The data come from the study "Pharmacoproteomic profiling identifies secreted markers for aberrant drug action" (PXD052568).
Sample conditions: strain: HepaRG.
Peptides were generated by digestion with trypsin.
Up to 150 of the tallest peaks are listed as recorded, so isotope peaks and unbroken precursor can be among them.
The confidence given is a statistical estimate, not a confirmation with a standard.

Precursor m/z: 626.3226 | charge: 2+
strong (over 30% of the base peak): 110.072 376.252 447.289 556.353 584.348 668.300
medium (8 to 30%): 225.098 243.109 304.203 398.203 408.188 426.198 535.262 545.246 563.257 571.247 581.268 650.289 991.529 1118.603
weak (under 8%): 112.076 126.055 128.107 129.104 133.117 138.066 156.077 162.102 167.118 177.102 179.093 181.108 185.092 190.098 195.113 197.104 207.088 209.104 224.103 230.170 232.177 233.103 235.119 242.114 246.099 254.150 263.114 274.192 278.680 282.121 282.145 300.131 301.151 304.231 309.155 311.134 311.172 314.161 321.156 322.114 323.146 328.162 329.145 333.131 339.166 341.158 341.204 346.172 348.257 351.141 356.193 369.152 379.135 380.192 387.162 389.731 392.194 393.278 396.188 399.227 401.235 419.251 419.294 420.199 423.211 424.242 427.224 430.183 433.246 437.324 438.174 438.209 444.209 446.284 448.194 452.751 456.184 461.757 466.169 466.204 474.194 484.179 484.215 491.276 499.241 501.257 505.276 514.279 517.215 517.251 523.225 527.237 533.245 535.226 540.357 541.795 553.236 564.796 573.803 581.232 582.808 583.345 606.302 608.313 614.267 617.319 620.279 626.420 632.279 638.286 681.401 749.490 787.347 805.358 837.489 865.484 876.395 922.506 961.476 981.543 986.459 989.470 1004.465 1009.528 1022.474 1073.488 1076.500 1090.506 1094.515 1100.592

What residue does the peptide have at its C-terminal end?
Serine, i.e. S.

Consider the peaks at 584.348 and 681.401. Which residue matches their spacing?
A gap of 97.053 fits proline (P), residue mass 97.053.

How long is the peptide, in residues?
It contains 10 residues.

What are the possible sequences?
[TMTpro]-AAHPPSGSHS
Certainty: 99%
Alternative assignments: n/a

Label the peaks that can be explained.
ion	m/z
y2	243.109
y4	387.162
y5	474.194
y6	571.247
y7	668.300
y8	805.358
y9	876.395
b1	376.252
b2	447.289
b3	584.348
b4	681.401
b5++	389.731
b6	865.484
b6++	433.246
b7	922.506
b7++	461.757
b8++	505.276
b9++	573.803
y2-H2O	225.098
y4-H2O	369.152
y5-H2O	456.184
y6-H2O	553.236
y7-H2O	650.289
y8-H2O	787.347
b6-H2O++	424.242
b7-H2O++	452.751
b8-H2O	991.529
b9-H2O++	564.796
a1	348.257
a2	419.294
a3	556.353
a6	837.489
parent-H2O++	617.319
internal PP-CO	167.118
internal AH-CO	181.108
internal PS	185.092
internal PP	195.113
internal AH	209.104
internal PSG-H2O	224.103
internal HP	235.119
internal PSG	242.114
internal GSH	282.121
internal PPS	282.145
internal PSGS	329.145
internal PPSG	339.166
internal PPSGS	426.198
internal PSGSH	466.204
internal PPSGSH	563.257
immonium H	110.072